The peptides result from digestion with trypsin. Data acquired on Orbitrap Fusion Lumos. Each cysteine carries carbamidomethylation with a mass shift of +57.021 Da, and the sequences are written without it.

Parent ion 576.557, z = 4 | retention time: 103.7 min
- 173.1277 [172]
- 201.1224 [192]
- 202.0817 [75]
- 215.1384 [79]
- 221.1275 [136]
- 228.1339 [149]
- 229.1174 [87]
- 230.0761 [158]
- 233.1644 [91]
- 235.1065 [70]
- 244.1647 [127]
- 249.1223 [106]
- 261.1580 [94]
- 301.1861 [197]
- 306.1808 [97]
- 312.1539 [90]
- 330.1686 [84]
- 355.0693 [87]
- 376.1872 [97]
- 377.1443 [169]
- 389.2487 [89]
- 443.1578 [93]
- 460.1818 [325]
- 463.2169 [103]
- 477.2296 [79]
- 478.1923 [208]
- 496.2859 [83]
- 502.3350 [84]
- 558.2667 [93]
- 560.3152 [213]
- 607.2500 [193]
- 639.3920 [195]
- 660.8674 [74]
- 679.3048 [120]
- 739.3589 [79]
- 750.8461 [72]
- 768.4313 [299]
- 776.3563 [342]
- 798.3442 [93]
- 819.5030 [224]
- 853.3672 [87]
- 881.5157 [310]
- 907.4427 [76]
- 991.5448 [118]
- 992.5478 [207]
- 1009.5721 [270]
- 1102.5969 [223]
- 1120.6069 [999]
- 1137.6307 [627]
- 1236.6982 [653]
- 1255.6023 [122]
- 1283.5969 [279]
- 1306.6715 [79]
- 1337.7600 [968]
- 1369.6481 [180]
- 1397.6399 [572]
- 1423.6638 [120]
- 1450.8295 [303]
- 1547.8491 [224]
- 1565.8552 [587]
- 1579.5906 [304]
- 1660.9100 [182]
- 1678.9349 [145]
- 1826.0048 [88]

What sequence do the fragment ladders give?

The precursor has m/z 576.557 and charge 4+, which gives a neutral mass of 2302.199 Da.

In the y series, reading runs from the C-terminus and begins at water plus a proton (19.018):
y ion 389.2487: +370.2309 = a gap of unknown composition
y ion 502.3350: +113.0863 = L/I
y ion 639.3920: +137.0570 = H
y ion 768.4313: +129.0393 = E
y ion 881.5157: +113.0844 = L/I
y ion 1009.5721: +128.0564 = Q
y ion 1137.6307: +128.0586 = Q
y ion 1236.6982: +99.0675 = V
y ion 1450.8295: +214.1313 = tentatively L/I + T, order unknown
y ion 1565.8552: +115.0257 = D
y ion 1678.9349: +113.0797 = L/I
y ion 1826.0048: +147.0699 = F
Step from the final y ion to the whole peptide (MH+): 477.20 = a gap of unknown composition

From the N-terminus, the b series, with one proton (1.007) as its origin:
b2 230.0761: +229.0688 = tentatively D + N, order unknown
b3 377.1443: +147.0682 = F
b4 478.1923: +101.0480 = T
b ion 853.3672: +375.1749 = a gap of unknown composition

Reading, N- to C-terminus: [229.0688]FTFLD[214.1313]VQQLEHL[370.2309] (unresolved stretches are given as masses). Mass does not tell L from I, so L stands for either.

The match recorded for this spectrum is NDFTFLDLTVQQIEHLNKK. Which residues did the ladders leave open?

229.0688 = ND (calculated 229.070)
214.1313 = LT (calculated 214.132)
370.2309 = NKK (calculated 370.233)
Calculated mass 2302.196 Da; observed 2302.199 Da.

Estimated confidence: 99%
Fragment assignments:
- 1120.6069: y9-NH3
- 1236.6982: y10
- 1137.6307: y9
- 1565.8552: y13
- 460.1818: b4-H2O
- 881.5157: y7
- 1450.8295: y12
- 768.4313: y6
- 1009.5721: y8
- 1547.8491: y13-H2O
- 560.3152: y14(3+)
- 478.1923: b4
- 992.5478: y8-NH3
- 639.3920: y5
- 607.2500: b5-H2O
- 201.1224: int(TV)
- 173.1277: int(TV-CO)
- 377.1443: b3
- 230.0761: b2
- 228.1339: int(VQ)
- 1678.9349: y14
- 221.1275: int(FT-CO)
- 249.1223: int(FT)
- 376.1872: int(FLD)
- 261.1580: int(FL)
- 233.1644: int(FL-CO)
- 389.2487: y3
- 1826.0048: y15
- 229.1174: int(LD)
- 853.3672: b7
- 502.3350: y4
- 496.2859: y8-H2O(2+)
- 215.1384: int(LT)
- 477.2296: int(TFLD)
- 202.0817: a2
- 660.8674: y11-NH3(2+)